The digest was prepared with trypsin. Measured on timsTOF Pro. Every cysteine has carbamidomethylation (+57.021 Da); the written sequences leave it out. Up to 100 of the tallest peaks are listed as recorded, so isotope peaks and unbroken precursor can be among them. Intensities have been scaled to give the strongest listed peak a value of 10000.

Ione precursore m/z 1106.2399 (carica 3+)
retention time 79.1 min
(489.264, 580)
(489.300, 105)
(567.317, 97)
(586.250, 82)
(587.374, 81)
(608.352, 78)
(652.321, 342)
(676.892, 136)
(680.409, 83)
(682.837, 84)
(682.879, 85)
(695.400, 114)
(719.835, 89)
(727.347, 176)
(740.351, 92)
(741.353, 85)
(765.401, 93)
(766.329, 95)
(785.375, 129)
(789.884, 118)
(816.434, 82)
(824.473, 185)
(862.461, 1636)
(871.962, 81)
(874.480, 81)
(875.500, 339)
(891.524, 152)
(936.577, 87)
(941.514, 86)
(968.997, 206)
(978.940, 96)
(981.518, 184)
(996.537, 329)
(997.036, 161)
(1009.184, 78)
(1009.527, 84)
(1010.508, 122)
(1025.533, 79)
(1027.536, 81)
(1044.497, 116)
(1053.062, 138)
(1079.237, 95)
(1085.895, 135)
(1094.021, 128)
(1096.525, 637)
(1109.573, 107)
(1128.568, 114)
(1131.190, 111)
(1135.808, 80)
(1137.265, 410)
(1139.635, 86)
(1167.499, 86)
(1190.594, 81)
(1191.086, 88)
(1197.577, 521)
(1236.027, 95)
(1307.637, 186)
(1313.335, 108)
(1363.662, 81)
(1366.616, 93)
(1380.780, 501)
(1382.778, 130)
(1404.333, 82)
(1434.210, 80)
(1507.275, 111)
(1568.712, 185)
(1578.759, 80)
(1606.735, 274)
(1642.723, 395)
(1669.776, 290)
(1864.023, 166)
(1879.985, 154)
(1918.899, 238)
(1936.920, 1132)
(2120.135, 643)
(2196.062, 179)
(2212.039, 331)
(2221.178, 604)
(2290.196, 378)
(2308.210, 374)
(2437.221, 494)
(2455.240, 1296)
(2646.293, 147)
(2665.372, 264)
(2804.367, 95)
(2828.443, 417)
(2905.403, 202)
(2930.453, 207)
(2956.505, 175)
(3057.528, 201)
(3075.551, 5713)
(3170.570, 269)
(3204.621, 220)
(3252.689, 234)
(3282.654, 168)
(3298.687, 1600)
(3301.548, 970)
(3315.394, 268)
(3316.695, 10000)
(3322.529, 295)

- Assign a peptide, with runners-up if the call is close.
  1. LQPLLNEKPVTFPGLTDQQTSM(ox)PLYQDVK | 99%

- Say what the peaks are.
  3316.695 is prec, 3075.551 is y27, 862.461 is y7, 2455.240 is b22, 1936.920 is y17, 2120.135 is b19, 1096.525 is y9, 2221.178 is b20, 489.264 is y4, 1197.577 is y10, 1380.780 is b12, 2437.221 is b22-18, 2828.443 is b25, 2290.196 is b21-18, 2308.210 is b21, 652.321 is y5, 996.537 is b18^2+, 1669.776 is y14, 3170.570 is b28, 2665.372 is b24, 1918.899 is y17-18, 3057.528 is y27-18, 1307.637 is y11-18, 824.473 is b15^2+, 1568.712 is y13, 727.347 is y12^2+, 2956.505 is b26, 1864.023 is b17, 997.036 is b18^2+ isotope, 695.400 is PLLNEK internal, 765.401 is y6, 608.352 is b11-18^2+

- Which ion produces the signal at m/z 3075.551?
  The annotation at m/z 3075.551 is y27, which stands for the last 27 residues (PLLNEKPVTFPGLTDQQTSMPLYQDVK), charge 1+.